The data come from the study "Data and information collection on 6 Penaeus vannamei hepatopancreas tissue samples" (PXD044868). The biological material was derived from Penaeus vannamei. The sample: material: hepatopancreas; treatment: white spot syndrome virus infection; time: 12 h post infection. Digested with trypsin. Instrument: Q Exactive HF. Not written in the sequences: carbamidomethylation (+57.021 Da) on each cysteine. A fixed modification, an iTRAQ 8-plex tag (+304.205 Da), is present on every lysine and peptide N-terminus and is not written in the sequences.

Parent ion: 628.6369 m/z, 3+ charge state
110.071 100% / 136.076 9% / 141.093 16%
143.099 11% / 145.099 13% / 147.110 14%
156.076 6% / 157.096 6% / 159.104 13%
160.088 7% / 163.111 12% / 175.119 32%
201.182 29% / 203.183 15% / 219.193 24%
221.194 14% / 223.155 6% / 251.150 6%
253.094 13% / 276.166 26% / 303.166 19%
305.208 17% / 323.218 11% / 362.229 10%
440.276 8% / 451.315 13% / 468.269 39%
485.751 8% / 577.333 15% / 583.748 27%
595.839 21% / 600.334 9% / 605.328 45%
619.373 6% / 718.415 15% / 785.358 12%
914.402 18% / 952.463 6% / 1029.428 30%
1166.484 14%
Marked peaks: 175.119 y1 +R, 785.358 y6, 914.402 y7 +E, 1029.428 y8 +D, 1166.484 y9 +H, 583.748 y9++, 468.269 b1 +Y, 605.328 b2 +H, 303.166 b2++, 718.415 b3 +I, 485.751 b5++ +HD, 440.276 a1, 577.333 a2, 223.155 int(HI-CO), 251.150 int(HI), 253.094 int(HD), 110.071 H immonium, 136.076 Y immonium
Match: YHIHDESCYTVR - high
Mods: only the fixed ones; Chemical formula: C75[13C]7H122N23[15N]O25S; Precursor error: -2.7 ppm; Explained intensity: 58%; Bonds covered: 7 of 11; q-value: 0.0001; Observed mass: 1882.889 Da; Order not fixed by the main ion series: S7-V11